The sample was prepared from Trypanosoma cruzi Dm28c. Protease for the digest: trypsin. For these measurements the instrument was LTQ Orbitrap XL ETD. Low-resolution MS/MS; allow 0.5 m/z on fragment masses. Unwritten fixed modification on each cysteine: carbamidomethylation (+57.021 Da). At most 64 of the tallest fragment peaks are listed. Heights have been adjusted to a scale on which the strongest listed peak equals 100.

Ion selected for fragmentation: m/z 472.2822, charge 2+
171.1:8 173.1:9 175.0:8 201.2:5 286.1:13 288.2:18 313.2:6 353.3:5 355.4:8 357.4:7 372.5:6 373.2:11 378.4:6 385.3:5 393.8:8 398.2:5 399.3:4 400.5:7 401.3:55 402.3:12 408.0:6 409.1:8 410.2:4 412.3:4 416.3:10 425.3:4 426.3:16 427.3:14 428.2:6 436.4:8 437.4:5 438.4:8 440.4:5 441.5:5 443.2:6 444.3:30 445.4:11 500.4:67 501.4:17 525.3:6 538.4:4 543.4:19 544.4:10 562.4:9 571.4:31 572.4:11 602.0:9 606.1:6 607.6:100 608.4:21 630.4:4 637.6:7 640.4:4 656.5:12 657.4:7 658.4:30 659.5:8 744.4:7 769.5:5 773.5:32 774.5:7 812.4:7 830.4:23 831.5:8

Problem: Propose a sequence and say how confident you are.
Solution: LGDSAVLIR
Match confidence: confident

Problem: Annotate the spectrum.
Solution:
| m/z | ion |
|---|---|
| 175.0 | y1 |
| 288.2 | y2 |
| 401.3 | y3 |
| 500.4 | y4 |
| 571.4 | y5 |
| 658.4 | y6 |
| 773.5 | y7 |
| 830.4 | y8 |
| 171.1 | b2 |
| 286.1 | b3 |
| 373.2 | b4 |
| 444.3 | b5 |
| 543.4 | b6 |
| 656.5 | b7 |
| 769.5 | b8 |
| 640.4 | y6-H2O |
| 426.3 | b5-H2O |
| 525.3 | b6-H2O |
| 402.3 | y3 M+1 |
| 445.4 | b5 M+1 |
| 501.4 | y4 M+1 |
| 572.4 | y5 M+1 |
| 659.5 | y6 M+1 |
| 774.5 | y7 M+1 |
| 831.5 | y8 M+1 |

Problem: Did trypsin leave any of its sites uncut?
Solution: None.

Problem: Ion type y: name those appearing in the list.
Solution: y1, y2, y3, y4, y5, y6, y7 and y8.